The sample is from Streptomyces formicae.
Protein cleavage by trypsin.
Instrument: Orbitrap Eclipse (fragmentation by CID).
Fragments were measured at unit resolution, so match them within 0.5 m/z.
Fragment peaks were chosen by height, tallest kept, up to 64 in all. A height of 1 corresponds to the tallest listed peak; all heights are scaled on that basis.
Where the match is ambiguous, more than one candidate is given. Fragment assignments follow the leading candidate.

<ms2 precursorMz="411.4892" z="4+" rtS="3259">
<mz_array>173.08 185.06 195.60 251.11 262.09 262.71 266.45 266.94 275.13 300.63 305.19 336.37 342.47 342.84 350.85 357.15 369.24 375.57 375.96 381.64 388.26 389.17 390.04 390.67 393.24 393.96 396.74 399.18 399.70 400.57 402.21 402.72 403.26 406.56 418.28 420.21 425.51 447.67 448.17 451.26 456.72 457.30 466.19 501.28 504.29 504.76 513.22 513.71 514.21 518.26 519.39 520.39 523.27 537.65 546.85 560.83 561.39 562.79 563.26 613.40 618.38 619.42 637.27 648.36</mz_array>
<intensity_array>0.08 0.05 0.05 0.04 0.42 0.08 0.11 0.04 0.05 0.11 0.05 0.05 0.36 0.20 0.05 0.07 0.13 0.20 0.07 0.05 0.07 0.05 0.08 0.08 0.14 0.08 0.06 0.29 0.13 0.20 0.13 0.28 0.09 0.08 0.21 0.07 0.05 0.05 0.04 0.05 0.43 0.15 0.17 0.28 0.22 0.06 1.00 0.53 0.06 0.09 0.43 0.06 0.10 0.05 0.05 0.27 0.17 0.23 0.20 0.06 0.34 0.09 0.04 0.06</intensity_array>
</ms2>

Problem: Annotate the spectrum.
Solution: {"y3": 369.24, "y5": 523.27, "y5^2+": 262.09, "y7^2+": 399.18, "y8^2+": 456.72, "y9^2+": 513.22, "y9^3+": 342.47, "y10^2+": 562.79, "y11^2+": 613.40, "b1": 418.28, "b2": 519.39, "b3": 618.38, "b7^2+": 560.83, "b2-H2O": 501.28, "b2 isotope": 520.39, "b3 isotope": 619.42}

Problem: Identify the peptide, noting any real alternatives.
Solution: [TMTpro]-ITVLDHHPGPPR
How sure: very high, 99%

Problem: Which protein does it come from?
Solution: Alkyl sulfatase C-terminal domain-containing protein (KY5_1685, A0A291Q5E0), residues 55 to 66.

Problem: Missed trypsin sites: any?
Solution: No missed sites.